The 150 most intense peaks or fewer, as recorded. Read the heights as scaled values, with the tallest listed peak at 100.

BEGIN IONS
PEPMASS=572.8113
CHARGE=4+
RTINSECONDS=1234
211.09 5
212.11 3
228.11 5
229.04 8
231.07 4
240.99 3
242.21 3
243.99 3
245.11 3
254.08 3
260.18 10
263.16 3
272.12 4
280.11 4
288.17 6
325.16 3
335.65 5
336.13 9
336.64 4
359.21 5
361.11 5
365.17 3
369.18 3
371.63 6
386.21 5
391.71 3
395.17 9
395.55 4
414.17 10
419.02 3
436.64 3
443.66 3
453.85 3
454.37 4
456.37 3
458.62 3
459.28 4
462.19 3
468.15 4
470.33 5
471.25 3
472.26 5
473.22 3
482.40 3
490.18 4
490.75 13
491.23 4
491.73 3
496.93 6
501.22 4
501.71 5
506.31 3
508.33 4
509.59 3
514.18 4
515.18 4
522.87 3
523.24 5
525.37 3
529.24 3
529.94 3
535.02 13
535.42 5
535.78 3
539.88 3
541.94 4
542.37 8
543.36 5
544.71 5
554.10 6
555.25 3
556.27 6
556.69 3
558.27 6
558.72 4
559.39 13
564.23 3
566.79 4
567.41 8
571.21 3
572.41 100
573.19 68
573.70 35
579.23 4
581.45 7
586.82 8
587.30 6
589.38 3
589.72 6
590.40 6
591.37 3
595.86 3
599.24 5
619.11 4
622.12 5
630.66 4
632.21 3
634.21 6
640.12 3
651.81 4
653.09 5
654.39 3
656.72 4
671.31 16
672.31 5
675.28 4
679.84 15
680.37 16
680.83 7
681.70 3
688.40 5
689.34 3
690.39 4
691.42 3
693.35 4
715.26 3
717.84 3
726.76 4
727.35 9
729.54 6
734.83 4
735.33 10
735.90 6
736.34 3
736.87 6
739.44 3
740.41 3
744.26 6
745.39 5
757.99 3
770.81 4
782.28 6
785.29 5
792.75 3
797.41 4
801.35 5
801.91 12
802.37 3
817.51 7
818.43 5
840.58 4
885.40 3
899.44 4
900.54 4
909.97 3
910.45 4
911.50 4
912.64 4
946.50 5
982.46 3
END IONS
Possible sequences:
  AREGKQFSSADEAALKEPIIK, 99%
Calculated mass: 2287.2172 Da
Matched intensity: 9%
Bond coverage: 11 of 20
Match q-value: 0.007
Protein's organism: Homo sapiens
Identified fragments:
ion	m/z
y2	260.18
b4	414.17
y6	727.35
b5	542.37
b7	817.51
y14++	736.87
y10++	556.27
y4	470.33
b2	228.11
y5	599.24
y8	911.50
y7	840.58
b11++	589.38
b17++	909.97

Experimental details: The specimen is from Homo sapiens. The sample: strain: HEK293A; material: cells; genotype: co-transfected NTD-RRP1B and CTD-PP1g split TurboID; treatment: biotin labeling; time: 4 h biotin labeling; extract: streptavidin affinity purification, on-bead digestion. Proteolysis: trypsin. The peptide ions were fragmented by HCD; the mass spectrometer was LTQ Orbitrap. Low-resolution MS/MS; allow 0.5 m/z on fragment masses.